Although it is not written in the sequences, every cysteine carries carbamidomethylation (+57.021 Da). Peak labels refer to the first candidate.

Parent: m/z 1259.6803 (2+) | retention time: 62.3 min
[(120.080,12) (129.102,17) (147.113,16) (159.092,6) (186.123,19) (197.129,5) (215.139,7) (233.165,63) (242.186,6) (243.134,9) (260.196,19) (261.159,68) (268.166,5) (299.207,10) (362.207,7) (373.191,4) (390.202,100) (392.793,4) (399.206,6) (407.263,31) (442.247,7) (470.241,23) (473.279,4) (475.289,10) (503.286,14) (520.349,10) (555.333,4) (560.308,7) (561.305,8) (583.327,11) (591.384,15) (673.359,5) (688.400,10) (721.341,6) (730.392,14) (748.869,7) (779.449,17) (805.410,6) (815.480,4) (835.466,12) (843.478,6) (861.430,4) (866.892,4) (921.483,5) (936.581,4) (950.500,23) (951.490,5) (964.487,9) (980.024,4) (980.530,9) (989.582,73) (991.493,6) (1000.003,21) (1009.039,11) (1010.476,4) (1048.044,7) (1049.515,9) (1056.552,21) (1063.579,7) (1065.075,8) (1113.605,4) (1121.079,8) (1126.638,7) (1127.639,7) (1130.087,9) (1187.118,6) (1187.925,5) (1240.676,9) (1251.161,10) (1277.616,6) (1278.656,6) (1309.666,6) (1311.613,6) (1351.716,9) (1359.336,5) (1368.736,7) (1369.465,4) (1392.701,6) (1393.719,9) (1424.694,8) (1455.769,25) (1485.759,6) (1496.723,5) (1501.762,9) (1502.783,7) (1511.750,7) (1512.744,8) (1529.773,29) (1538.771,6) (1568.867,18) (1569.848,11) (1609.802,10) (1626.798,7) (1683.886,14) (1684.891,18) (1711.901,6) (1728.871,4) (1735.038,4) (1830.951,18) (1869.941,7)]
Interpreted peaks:
  147.11 y(1)+ +K
  260.20 y(2)+ +L
  407.26 y(3)+ +F
  520.35 y(4)+ +I
  591.38 y(5)+ +A
  779.45 y(7)+ +GM
  989.58 y(9)+ +PL
  1126.64 y(10)+ +H
  1240.68 y(11)+ +N
  1368.74 y(12)+ +Q
  1455.77 y(13)+ +S
  1568.87 y(14)+ +L
  1683.89 y(15)+ +D
  1830.95 y(16)+ +F
  980.02 y(17)++ +K
  1065.08 y(19)++ +IG
  261.16 b(2)+ +FL
  390.20 b(3)+ +E
  503.29 b(4)+ +I
  560.31 b(5)+ +G
  688.40 b(6)+ +K
  835.47 b(7)+ +F
  950.50 b(8)+ +D
  1063.58 b(9)+ +L
  1278.66 b(11)+ +SQ
  1392.70 b(12)+ +N
  1529.77 b(13)+ +H
  1626.80 b(14)+ +P
  964.49 b(17)++ +LGM
  1000.00 b(18)++ +A
  1056.55 b(19)++ +I
  1130.09 b(20)++ +F
  129.10 y(1)-H2O+
  242.19 y(2)-H2O+
  1351.72 y(12)-NH3+
  1511.75 b(13)-H2O+
  1512.74 b(13)-NH3+
  1609.80 b(14)-NH3+
  805.41 b(14)-NH3++
  991.49 b(18)-NH3++
  1048.04 b(19)-NH3++
  1121.08 b(20)-H2O++
  233.17 a(2)+
  362.21 a(3)+
  475.29 a(4)+
  1251.16 p-NH3++
  186.12 int(GK)
  215.14 int(LE-CO)
  243.13 int(LE)
  268.17 int(PLG)
  299.21 int(IGK)
  373.19 int(LGMA)
  399.21 int(PLGM)
  470.24 int(PLGMA)
  583.33 int(PLGMAI)
  120.08 Imm-F
  980.53 y(17)++ M+1
  1127.64 y(10)+ M+1
  1684.89 y(15)+ M+1
ID: FLEIGKFDLSQNHPLGMAIFLK
Certainty: 99%
Runners-up: nothing close
Calculated mass: 2517.3454 Da; Matched intensity: 79%; Cleavages seen: 19 of 21; Protein: Fatty acid synthase (FASN, P49327); Protein positions: 1766-1787; Stretches of unproven order: F1-L2, G16-M17

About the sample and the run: Species sampled: Homo sapiens. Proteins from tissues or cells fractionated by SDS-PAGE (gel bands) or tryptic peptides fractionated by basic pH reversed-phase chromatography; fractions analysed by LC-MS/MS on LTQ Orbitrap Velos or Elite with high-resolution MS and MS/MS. Sample details: clinical group: histologically normal; time: fetal; material: testis; extract: basic reversed-phase peptide fractionation; method: basic reversed-phase fractionation, LTQ Orbitrap Elite; fraction: 03. Protein digestion was performed with trypsin. Fragmentation | HCD.